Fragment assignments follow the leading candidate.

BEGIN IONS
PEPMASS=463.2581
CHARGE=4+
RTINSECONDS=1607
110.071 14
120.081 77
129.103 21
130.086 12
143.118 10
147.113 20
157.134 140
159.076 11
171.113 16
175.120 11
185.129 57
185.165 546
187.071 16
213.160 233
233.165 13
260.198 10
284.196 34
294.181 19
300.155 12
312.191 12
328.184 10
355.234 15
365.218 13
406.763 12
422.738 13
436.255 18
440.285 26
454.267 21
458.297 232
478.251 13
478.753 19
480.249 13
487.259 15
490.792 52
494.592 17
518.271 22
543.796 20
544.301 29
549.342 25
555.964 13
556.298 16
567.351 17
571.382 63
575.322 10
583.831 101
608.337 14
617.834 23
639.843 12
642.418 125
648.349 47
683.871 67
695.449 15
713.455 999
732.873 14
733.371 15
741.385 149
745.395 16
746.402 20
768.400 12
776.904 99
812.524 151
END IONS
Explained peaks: y(1) (175.120), y(8)++ (490.792), y(9)++ (583.831), y(10)++ (648.349), y(11)++ (683.871), y(12)++ (741.385), y(12)+++ (494.592), y(13)++ (776.904), y(13)+++ (518.271), y(14)+++ (555.964), b(2) (185.129), y(9)-NH3++ (575.322), y(10)-NH3++ (639.843), y(12)-NH3++ (732.873), a(2) (157.134), LAD internal (300.155), imm(H) (110.071), y(14)+++ isotope (556.298), y(12)-NH3++ isotope (733.371)
First choice: ALLADAEWAEKIRHAR
Certainty: 0.99
Mods: none; Chemical formula: C82H132N26O23; Calculated mass: 1848.9959 Da; Error: +4.0 ppm; Intensity explained: 22%; From protein: NADH:flavin oxidoreductase/NADH oxidase (Amuc_1951, B2UNP8); Neutral mass: 1849.003 Da; Residues the ladder does not order: A1-L2, A9-A15
Another precursor seems to contribute: LVDNGDFLEVHKDFAK [z=4] - y(1) (147.113), b(2) (213.160), b(3) (328.184), y(3) (365.218), y(4) (480.249), y(5) (608.337), y(6) (745.395)

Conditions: organism=Akkermansia muciniphila ATCC BAA-835. The sample: strain: MucT (ATCC BAA-835); material: cells; medium: basal medium; treatment: vehicle control; time: 21 h. The peptides come from proteins digested with trypsin. Spectra were recorded on Orbitrap Exploris 480 using HCD fragmentation.